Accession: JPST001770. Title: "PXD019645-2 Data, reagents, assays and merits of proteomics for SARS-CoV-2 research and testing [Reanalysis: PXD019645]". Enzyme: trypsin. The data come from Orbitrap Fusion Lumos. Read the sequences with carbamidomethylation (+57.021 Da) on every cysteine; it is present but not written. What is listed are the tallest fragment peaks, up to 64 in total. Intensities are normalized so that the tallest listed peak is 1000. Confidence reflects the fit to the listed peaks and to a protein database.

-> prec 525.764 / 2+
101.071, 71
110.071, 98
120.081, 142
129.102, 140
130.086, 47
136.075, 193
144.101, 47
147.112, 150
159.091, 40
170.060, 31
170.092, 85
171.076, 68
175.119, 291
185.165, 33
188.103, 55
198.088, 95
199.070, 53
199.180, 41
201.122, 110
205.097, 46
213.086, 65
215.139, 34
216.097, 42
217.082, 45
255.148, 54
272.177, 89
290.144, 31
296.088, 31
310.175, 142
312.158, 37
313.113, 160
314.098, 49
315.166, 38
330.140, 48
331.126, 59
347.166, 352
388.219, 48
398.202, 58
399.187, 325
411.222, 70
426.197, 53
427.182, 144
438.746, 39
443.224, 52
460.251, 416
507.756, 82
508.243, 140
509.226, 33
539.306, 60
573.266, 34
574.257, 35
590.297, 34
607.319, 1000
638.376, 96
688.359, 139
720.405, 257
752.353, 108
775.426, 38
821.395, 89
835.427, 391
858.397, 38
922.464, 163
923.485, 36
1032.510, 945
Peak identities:
mz,ion
175.119,y1 +R
290.144,y2 +D
347.166,y3 +G
460.251,y4 +L
607.319,y5 +F
720.405,y6 +I
835.427,y7 +D
922.464,y8 +S
216.097,b2 +QS
331.126,b3 +D
330.140,y3-17
443.224,y4-17
590.297,y5-17
198.088,b2-18
199.070,b2-17
313.113,b3-18
314.098,b3-17
426.197,b4-18
427.182,b4-17
573.266,b5-18
574.257,b5-17
858.397,b8-18
101.071,a1
188.103,a2
120.081,immonium F
Top hit: QSDIFLGDR
How sure: almost certain, 99%
Formula: C45H71N13O16 | Theoretical neutral mass: 1049.5142 Da | Share of listed intensity explained: 51% | Bonds covered: 8 of 8 | Neutral mass: 1049.513 Da